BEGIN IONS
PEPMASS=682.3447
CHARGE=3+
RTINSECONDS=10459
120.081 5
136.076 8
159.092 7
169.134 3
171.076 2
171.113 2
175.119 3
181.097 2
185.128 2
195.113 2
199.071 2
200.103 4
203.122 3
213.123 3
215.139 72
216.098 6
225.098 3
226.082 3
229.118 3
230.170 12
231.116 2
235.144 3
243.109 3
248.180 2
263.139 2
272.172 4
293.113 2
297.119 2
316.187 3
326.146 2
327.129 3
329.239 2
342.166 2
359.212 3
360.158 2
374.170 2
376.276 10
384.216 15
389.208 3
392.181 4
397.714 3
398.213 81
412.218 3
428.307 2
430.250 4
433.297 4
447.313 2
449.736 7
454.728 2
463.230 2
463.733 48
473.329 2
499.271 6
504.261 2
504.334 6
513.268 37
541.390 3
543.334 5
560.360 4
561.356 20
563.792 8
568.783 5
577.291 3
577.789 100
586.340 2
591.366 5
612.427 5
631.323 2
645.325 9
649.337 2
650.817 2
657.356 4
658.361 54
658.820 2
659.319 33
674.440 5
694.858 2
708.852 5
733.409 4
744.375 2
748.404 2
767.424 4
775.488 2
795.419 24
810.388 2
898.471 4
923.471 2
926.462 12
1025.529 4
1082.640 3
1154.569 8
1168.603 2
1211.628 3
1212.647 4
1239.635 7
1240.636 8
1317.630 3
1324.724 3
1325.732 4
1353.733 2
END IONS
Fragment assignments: 577.79 is b8++ | 398.21 is b5++ | 215.14 is y2 | 658.36 is b4 | 463.73 is b6++ | 513.27 is b7++ | 659.32 is b9++ | 795.42 is b5 | 926.46 is b6 | 230.17 is intact tag | 136.08 is imm Y | 1154.57 is b8 | 216.10 is internal-NT | 708.85 is b10++ | 543.33 is b3 | 568.78 is b8-H2O++ | 1025.53 is b7 | 392.18 is internal-VEY | 898.47 is a6 | 200.10 is internal-AQ | 430.25 is b2 | 767.42 is a5 | 359.21 is b1 | 243.11 is internal-QN | 1317.63 is b9 | 412.22 is y4-H2O | 316.19 is y3 | 229.12 is internal-LD | 203.12 is internal-MV-CO | 235.14 is internal-YV-CO | 389.21 is b5-H2O++ | 171.11 is internal-VA | 454.73 is b6-H2O++ | 231.12 is internal-MV | 360.16 is internal-MVE | 293.11 is internal-EY | 744.38 is b11++ | 263.14 is internal-YV | 504.26 is b7-H2O++ | 185.13 is internal-AL | 374.17 is internal-VEY-H2O
Sequences that fit:
1) (tmt)-EALDHMVEYVAQNTPV 0.99
Modified residues: a TMT 6/10/11-plex tag on the N-terminus; Mass error: -0.8 ppm; Intensity explained: 71%; Backbone bonds with an ion: 13 of 15; Species: Homo sapiens; Neutral mass: 2044.012 Da; Specificity: one end was not made by the enzyme

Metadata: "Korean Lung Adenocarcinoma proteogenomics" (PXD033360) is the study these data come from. Organism of origin: Homo sapiens. Sample conditions: material: lung tissue; clinical group: never-smoker lung adenocarcinoma without EGFR or ALK alteration; extract: tryptic peptides, high-pH reversed-phase fraction, global proteome; fraction: 10. The peptides result from digestion with trypsin. Spectra from Q Exactive, fragmentation method HCD.